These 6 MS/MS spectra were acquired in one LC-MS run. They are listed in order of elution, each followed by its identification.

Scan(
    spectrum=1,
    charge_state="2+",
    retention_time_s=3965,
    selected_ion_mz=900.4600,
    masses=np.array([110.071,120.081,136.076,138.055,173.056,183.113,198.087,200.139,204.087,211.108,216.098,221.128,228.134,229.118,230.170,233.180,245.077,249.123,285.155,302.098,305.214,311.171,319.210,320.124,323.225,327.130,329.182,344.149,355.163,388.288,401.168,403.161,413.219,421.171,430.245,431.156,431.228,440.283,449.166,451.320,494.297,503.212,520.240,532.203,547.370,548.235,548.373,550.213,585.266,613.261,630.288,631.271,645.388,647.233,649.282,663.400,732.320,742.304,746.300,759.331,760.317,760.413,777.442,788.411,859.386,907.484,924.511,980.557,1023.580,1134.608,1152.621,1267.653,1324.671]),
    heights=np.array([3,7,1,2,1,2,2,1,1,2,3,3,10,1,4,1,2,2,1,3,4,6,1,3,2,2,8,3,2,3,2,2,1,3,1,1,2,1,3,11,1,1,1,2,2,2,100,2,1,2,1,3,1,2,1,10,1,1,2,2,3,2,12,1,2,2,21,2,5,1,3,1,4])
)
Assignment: LNTFGDEVFNDPK(tmtpro) (prob. 0.99)
Labelled peaks: y1 451.32 | y2 548.37 | y3 663.40 | y4 777.44 | y5 924.51 | y6 1023.58 | y7 1152.62 | y8 1267.65 | y9 1324.67 | b2 228.13 | b3 329.18 | y3-H2O 645.39 | y4-NH3 760.41 | y5-NH3 907.48 | y7-H2O 1134.61 | b2-NH3 211.11 | b3-H2O 311.17 | b6-H2O 630.29 | b6-NH3 631.27 | b7-H2O 759.33 | b7-NH3 760.32 | b8-NH3 859.39 | a2 200.14 | internal GD 173.06 | internal NT-H2O 198.09 | internal NT 216.10 | internal TF-CO 221.13 | internal EV 229.12 | internal DE 245.08 | internal TF 249.12 | internal GDE 302.10 | internal FGD 320.12 | internal NDP 327.13 | internal GDEV 401.17 | internal TFGD 421.17 | internal FGDE 449.17 | immonium F 120.08 | tag ion 305.21

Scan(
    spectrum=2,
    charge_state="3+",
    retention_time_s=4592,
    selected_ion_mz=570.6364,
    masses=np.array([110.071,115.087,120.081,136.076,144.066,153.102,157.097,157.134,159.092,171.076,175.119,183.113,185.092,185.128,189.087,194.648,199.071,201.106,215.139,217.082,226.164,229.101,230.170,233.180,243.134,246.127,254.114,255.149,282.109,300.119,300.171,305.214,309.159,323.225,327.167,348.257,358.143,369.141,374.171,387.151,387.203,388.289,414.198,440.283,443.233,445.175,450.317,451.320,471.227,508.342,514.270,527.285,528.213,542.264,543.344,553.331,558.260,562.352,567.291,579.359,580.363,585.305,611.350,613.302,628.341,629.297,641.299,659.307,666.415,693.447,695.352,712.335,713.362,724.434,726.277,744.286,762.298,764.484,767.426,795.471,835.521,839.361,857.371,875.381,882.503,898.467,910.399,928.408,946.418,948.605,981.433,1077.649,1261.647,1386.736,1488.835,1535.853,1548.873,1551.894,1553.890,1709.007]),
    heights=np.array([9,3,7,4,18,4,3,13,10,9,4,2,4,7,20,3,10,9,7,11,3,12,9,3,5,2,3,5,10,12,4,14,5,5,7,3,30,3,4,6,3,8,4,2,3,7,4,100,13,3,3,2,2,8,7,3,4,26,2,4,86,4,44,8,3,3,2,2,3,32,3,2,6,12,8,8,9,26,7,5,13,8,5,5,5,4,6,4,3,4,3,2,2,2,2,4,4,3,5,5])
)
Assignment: DTTSPMELAALEK(tmtpro) (prob. 0.99)
Labelled peaks: y1 451.32 | y1 2+ 226.16 | y2 580.36 | y3 693.45 | y4 764.48 | y5 835.52 | y6 948.61 | y7 1077.65 | b2 217.08 | b7 762.30 | b8 875.38 | b9 946.42 | y2-H2O 562.35 | b2-H2O 199.07 | b3-H2O 300.12 | b4-H2O 387.15 | b7-H2O 744.29 | b8-H2O 857.37 | b9-H2O 928.41 | a2 189.09 | internal SP-CO 157.10 | internal LA-CO 157.13 | internal SP 185.09 | internal LA 185.13 | internal PM-CO 201.11 | internal EL-CO 215.14 | internal PM 229.10 | internal EL 243.13 | internal PME 358.14 | internal MEL 374.17 | internal SPME 445.18 | internal PMEL 471.23 | internal PMELA 542.26 | internal PMELAA 613.30 | tag ion 305.21

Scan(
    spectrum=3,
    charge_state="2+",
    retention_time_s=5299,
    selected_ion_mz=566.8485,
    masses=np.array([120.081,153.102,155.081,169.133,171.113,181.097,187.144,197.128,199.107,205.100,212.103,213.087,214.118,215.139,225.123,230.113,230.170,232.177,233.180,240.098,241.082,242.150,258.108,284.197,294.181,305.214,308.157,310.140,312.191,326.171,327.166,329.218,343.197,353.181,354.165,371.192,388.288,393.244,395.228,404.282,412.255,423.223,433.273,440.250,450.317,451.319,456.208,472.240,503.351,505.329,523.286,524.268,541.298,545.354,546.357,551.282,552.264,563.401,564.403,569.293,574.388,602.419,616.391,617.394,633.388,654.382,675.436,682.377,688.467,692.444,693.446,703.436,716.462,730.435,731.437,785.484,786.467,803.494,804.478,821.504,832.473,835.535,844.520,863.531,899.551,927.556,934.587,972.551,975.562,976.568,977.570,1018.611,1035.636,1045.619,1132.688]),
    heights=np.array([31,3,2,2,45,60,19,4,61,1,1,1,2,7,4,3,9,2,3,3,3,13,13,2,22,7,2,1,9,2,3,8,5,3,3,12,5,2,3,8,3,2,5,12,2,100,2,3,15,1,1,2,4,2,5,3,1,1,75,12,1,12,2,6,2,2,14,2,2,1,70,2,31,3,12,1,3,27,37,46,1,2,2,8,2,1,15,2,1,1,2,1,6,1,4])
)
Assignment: QTPEIIK(tmtpro) (prob. 0.95)
Labelled peaks: y1 451.32 | y2 564.40 | b2 230.11 | b3 327.17 | b4 456.21 | b5 569.29 | b6 682.38 | b2-H2O 212.10 | b2-NH3 213.09 | b3-NH3 310.14 | b5-H2O 551.28 | b5-NH3 552.26 | a5 541.30 | a6 654.38 | prec 1132.69 | tag ion 305.21

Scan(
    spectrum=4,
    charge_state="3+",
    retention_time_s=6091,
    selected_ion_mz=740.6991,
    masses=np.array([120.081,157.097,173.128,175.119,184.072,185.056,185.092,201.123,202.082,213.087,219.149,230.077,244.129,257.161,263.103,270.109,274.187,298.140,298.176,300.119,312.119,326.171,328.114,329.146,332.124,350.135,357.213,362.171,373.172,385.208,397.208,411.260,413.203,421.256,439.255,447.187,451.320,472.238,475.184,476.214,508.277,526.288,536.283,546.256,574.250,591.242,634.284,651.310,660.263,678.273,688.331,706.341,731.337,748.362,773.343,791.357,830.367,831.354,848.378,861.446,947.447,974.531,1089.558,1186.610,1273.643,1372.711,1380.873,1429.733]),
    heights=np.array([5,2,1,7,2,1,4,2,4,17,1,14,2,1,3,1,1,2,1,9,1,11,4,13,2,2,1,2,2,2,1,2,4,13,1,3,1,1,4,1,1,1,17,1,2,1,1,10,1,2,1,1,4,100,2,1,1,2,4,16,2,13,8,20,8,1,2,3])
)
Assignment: NDVFDSLGVSPDLLPDDFVR (prob. 0.99)
Labelled peaks: y1 175.12 | y2 274.19 | y3 421.26 | y4 536.28 | y5 651.31 | y6 748.36 | y7 861.45 | y8 974.53 | y9 1089.56 | y10 1186.61 | y11 1273.64 | y12 1372.71 | y13 1429.73 | b2 230.08 | b3 329.15 | b4 476.21 | b5 591.24 | b6 678.27 | b7 791.36 | b8 848.38 | b9 947.45 | y2-NH3 257.16 | y5-NH3 634.28 | y6-NH3 731.34 | b3-NH3 312.12 | b6-H2O 660.26 | b7-H2O 773.34 | b8-H2O 830.37 | b8-NH3 831.35 | a2 202.08 | internal GV 157.10 | internal SL-CO 173.13 | internal SP 185.09 | internal SL 201.12 | internal PD 213.09 | internal GVS 244.13 | internal FD 263.10 | internal SPD 300.12 | internal PDL 326.17 | internal PDD 328.11 | internal FDS-H2O 332.12 | internal FDS 350.14 | internal SLGV 357.21 | internal DVF 362.17 | internal DSLG 373.17 | internal SPDL 413.20 | internal PDLL 439.26 | internal PDDF 475.18 | internal PDDFV 574.25 | immonium F 120.08

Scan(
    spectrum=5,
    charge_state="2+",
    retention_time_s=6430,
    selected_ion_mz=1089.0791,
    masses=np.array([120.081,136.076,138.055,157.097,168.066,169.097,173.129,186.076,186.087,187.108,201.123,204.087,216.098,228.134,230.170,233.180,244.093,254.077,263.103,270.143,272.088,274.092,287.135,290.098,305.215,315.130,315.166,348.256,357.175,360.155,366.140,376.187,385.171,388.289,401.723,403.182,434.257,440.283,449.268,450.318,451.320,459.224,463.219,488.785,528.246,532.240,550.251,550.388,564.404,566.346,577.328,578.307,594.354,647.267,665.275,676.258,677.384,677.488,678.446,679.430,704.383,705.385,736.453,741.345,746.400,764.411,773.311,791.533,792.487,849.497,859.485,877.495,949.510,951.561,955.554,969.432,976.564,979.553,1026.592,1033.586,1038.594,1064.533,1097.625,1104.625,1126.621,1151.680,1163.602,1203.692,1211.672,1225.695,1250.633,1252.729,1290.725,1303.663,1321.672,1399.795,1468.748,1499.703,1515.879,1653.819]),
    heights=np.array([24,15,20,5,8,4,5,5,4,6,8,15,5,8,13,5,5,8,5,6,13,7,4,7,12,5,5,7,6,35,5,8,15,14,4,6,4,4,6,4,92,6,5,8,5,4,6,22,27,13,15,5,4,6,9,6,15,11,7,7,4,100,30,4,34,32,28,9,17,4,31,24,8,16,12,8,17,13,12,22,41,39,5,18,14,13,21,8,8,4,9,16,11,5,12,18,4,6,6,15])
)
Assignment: DSSLFDIFTLSC(cam)NLLK(tmtpro) (prob. 0.99)
Labelled peaks: y1 451.32 | y2 564.40 | y3 677.49 | y4 791.53 | y5 951.56 | y6 1038.59 | y7 1151.68 | y8 1252.73 | y9 1399.80 | b3 290.10 | b4 403.18 | b5 550.25 | b6 665.28 | b3-H2O 272.09 | b4-H2O 385.17 | b5-H2O 532.24 | b6-H2O 647.27 | internal LFD 376.19 | internal SLFD 463.22 | immonium F 120.08 | tag ion 305.22

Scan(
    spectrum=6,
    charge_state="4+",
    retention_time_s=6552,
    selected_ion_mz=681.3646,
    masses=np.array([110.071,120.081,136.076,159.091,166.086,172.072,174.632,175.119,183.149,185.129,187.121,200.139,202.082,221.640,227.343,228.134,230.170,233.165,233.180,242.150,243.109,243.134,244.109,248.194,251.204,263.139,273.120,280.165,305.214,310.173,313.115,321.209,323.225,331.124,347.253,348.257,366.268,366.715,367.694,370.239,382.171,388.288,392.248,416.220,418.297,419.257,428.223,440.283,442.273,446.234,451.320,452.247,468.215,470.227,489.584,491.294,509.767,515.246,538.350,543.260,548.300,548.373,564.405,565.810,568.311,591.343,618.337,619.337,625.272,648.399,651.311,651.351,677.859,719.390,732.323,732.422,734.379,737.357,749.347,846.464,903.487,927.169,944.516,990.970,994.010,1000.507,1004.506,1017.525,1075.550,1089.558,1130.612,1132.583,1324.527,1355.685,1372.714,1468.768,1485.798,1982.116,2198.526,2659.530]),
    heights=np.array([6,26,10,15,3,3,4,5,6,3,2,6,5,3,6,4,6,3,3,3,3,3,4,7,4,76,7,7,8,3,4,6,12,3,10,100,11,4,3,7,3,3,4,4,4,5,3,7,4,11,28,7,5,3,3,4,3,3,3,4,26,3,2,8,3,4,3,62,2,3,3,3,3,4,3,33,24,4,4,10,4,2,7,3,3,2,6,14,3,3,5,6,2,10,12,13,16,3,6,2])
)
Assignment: (tmtpro)-NEAINGNLQNILSFLESNALPF (prob. 0.99)
Labelled peaks: y1 166.09 | y2 263.14 | b1 419.26 | b2 548.30 | b3 619.34 | b4 732.42 | b5 846.46 | b6 903.49 | b7 1017.53 | b8 1130.61 | b10 1372.71 | b11 1485.80 | b7-NH3 1000.51 | b10-NH3 1355.69 | b11-NH3 1468.77 | a3 591.34 | internal SNA 273.12 | internal ESN-H2O 313.12 | internal ESN 331.12 | immonium F 120.08 | tag ion 305.21

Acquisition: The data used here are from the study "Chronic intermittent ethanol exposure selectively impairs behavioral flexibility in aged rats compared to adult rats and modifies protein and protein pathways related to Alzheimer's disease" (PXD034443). Sample source (organism): Rattus norvegicus. The sample: material: hippocampus; time: young adult (8 weeks old at start); tmt mix: ethanol gavage and water gavage rats; fraction: 14. Protease: trypsin. Instrument = Q Exactive HF.